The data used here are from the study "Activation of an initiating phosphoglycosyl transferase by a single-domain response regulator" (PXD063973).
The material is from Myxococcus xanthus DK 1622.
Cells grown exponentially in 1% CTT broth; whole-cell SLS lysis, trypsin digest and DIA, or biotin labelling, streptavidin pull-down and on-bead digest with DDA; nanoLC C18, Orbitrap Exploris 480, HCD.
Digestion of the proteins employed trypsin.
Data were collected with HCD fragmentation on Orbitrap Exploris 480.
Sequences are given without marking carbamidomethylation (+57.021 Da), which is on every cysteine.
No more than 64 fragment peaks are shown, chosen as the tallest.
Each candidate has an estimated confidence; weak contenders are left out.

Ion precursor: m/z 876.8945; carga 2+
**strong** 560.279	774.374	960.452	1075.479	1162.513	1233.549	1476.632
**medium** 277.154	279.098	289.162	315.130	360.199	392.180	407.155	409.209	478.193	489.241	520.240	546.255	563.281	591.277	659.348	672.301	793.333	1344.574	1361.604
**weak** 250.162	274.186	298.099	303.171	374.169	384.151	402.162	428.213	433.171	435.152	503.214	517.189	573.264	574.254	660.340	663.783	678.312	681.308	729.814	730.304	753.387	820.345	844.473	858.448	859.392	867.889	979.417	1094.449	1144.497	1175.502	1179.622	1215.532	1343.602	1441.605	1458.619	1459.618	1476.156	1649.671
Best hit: LYDQASDWDVAEANR
Probability correct: 99%
Alternatives: n/a
Chemical formula: C75H109N21O28 | Monoisotopic mass: 1751.7751 Da | Matched intensity: 90% | Bond coverage: 13 of 14 | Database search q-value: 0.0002 | Protein: Oxidoreductase, aldo/keto reductase family (MXAN_4003, Q1D590) | Position in protein: 244-258 | Measured neutral mass: 1751.774 Da | Cleavage: one end was not made by the enzyme
Peak annotations:
* 277.154 = b2
* 279.098 = internal YD
* 289.162 = y2
* 315.130 = internal DQA
* 360.199 = y3
* 374.169 = b3-H2O
* 392.180 = b3
* 402.162 = internal DQAS
* 407.155 = internal YDQ
* 478.193 = internal YDQA
* 489.241 = y4
* 503.214 = b4-NH3
* 520.240 = b4
* 560.279 = y5
* 563.281 = a5
* 573.264 = b5-H2O
* 574.254 = b5-NH3
* 591.277 = b5
* 659.348 = y6
* 672.301 = y12-H2O^2+
* 678.312 = b6
* 681.308 = y12^2+
* 729.814 = y13-H2O^2+
* 730.304 = y13-NH3^2+
* 774.374 = y7
* 793.333 = b7
* 820.345 = y14^2+
* 867.889 = parent-H2O^2+
* 960.452 = y8
* 979.417 = b8
* 1075.479 = y9
* 1094.449 = b9
* 1144.497 = y10-H2O
* 1162.513 = y10
* 1175.502 = b10-H2O
* 1215.532 = y11-H2O
* 1233.549 = y11
* 1343.602 = y12-H2O
* 1344.574 = y12-NH3
* 1361.604 = y12
* 1458.619 = y13-H2O
* 1459.618 = y13-NH3
* 1476.632 = y13